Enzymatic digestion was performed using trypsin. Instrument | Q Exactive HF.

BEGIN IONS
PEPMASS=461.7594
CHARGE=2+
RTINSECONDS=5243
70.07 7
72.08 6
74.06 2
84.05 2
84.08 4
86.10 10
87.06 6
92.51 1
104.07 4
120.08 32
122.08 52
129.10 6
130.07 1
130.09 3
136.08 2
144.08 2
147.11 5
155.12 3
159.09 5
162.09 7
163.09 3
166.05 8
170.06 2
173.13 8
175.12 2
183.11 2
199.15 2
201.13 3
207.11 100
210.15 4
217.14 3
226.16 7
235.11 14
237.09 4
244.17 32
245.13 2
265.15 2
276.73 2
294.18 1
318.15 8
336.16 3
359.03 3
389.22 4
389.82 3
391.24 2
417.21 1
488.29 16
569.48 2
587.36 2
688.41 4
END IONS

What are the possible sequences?
1. SFTVPFPK 99%

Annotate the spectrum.
70.07	immonium P
72.08	immonium V
74.06	immonium T
84.08	immonium K-NH3
120.08	immonium F
129.10	y1-H2O
130.09	y1-NH3
147.11	y1
173.13	int. TV-CO
183.11	int. TV-H2O
201.13	int. TV
207.11	a2
217.14	int. PF-CO
226.16	y2-H2O
235.11	b2
244.17	y2
245.13	int. PF
294.18	y5^2
318.15	b3-H2O
336.16	b3
391.24	y3
417.21	b4-H2O
488.29	y4
587.36	y5
688.41	y6

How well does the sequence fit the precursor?
Expected m/z 461.7553; deviation +8.9 ppm.